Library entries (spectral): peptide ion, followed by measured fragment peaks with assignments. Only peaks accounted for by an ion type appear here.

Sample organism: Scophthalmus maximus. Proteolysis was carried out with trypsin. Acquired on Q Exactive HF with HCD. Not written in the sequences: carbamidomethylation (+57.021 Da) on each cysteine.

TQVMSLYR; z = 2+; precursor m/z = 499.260
136.076	17.5 imm Y
158.093	4.2 y1-NH3+
173.130	3.8 internal SL-CO
175.119	14.9 y1+
183.113	4.4 internal SL-H2O
201.124	12.2 internal SL
202.119	5.1 a2+
212.103	6.5 b2-H2O+
230.113	65.8 b2+
321.156	4.8 y2-NH3+
329.182	11.4 b3+
338.186	5.4 y2+
439.732	7.8 y7-H2O++
451.269	3.7 y3+
521.271	4.3 y4-NH3+
538.295	23.1 y4+
669.337	57.9 y5+
768.408	100.0 y6+
879.446	8.9 y7-NH3+
896.461	4.0 y7+
Estimated probability: 99%

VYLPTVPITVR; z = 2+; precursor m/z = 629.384
136.076	29.7 imm Y
173.129	7.8 internal TV-CO
175.119	13.1 y1+
181.097	5.7 internal PT-H2O
183.150	5.5 internal LP-CO
199.108	6.4 internal PT
201.124	6.2 internal TV
211.145	3.8 internal LP
215.140	3.5 internal IT
235.144	37.2 a2+
263.139	55.0 b2+
280.168	5.1 internal PTV-H2O
298.177	3.6 internal PTV
376.225	4.5 b3+
441.774	26.0 y8++
498.319	5.8 y9++
585.371	39.9 y5+
684.442	5.8 y6+
785.491	11.9 y7+
882.541	100.0 y8+
995.633	11.9 y9+
Estimated probability: 99%